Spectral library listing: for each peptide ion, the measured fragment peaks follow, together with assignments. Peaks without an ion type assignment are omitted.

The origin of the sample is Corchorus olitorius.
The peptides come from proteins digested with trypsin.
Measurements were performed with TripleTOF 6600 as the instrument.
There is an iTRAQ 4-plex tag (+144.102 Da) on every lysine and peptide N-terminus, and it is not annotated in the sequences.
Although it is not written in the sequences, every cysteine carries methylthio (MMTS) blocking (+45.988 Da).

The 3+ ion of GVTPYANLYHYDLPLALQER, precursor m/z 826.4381
> 102.056;11 Imm-E
> 110.069;100 Imm-H
> 136.076;20 Imm-Y
> 175.119;7 y1
> 201.125;7 internal VT
> 282.180;13 internal PLA
> 301.197;7 b2
> 384.243;13 b3-H2O
> 402.243;27 b3
> 616.332;15 y5
> 662.353;7 b5
> 847.445;26 b7
> 939.563;32 y8
> 1123.602;11 b9
> 1217.649;20 y10
> 1354.697;7 y11
> 1517.774;9 y12
Conf.: 99%

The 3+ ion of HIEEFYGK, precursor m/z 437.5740
> 120.080;9 Imm-F
> 136.073;7 Imm-Y
> 145.111;2 intact tag
> 282.167;5 b1
> 291.218;2 y1
> 348.233;100 y2
> 395.258;2 b2
> 511.303;6 y3
> 524.292;4 b3
> 653.338;5 b4
Conf.: 99%

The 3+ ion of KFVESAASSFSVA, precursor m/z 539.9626
> 120.078;100 Imm-F
> 189.125;1 y2
> 475.776;18 b6++
> 546.361;1 b2-H2O
> 554.811;1 b8++
> 564.377;1 b2
> 663.442;2 b3
> 792.483;3 b4
> 861.509;2 b5-H2O
> 879.519;14 b5
> 932.554;4 b6-H2O
> 950.556;3 b6
> 1021.593;3 b7
> 1090.608;7 b8-H2O
Conf.: 99%

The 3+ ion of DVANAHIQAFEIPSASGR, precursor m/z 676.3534
> 110.070;70 Imm-H
> 175.119;15 y1
> 260.131;20 b1
> 301.163;15 y3-H2O
> 359.209;25 b2
> 497.263;45 b8++
> 557.272;35 y6-NH3
> 574.292;72 y6
> 615.316;100 b5
> 752.372;12 b6
> 816.431;15 y8
> 1162.598;20 y11
> 1275.662;20 y12
Conf.: 99%

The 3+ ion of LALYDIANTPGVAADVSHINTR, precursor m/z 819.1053
> 155.083;4 internal PG
> 216.100;3 internal NT
> 329.233;8 b2
> 390.208;3 y3
> 414.319;5 a3
> 442.319;13 b3
> 605.376;4 b4
> 719.390;2 y14++
> 720.408;100 b5
> 727.385;4 y6
> 826.456;15 y7
> 833.498;9 b6
> 941.484;5 y8
> 1012.512;5 y9
> 1083.547;12 y10
> 1182.621;3 y11
> 1239.664;3 y12
> 1336.705;14 y13
Conf.: 99%